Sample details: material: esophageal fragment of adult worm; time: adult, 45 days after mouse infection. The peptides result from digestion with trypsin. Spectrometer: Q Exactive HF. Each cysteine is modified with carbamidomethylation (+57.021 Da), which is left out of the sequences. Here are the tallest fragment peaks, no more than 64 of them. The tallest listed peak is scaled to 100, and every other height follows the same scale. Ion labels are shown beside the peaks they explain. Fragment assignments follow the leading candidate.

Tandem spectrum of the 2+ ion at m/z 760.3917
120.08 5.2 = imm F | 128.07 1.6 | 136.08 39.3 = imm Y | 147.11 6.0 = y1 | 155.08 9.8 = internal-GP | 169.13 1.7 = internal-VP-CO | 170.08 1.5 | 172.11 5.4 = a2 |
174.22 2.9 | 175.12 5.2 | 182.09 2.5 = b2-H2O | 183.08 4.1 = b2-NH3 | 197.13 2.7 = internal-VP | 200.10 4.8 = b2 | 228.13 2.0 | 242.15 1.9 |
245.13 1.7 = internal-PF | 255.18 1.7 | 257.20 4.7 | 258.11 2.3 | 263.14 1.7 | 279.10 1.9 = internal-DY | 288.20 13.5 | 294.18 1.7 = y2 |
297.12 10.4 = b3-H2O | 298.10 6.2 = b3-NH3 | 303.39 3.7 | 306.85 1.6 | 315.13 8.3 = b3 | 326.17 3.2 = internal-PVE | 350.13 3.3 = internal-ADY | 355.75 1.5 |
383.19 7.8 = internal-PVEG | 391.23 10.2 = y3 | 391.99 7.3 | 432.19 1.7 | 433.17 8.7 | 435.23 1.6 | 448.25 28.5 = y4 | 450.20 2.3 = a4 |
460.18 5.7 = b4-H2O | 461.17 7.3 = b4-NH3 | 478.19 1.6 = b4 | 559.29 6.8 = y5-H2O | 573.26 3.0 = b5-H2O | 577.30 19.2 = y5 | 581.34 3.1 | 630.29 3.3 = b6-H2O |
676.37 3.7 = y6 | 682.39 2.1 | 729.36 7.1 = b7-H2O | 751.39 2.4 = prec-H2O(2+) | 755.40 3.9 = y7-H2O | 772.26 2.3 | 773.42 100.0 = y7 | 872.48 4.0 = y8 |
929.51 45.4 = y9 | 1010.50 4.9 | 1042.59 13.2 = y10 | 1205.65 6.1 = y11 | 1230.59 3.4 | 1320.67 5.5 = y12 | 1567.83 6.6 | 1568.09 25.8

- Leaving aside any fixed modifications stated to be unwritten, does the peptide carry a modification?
  No modifications to list.

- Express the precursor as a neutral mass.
  Neutral mass: 1518.769 Da; formula: (m/z − 1.00728) × 2.

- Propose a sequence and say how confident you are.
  {"QADYLGVPVEGPFK": "high, 99%"}

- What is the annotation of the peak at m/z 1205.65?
  m/z 1205.65 is y11: the last 11 residues (YLGVPVEGPFK), charge 1+.

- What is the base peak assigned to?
  At m/z 773.42: y7, corresponding to the last 7 residues (PVEGPFK), charge 1+.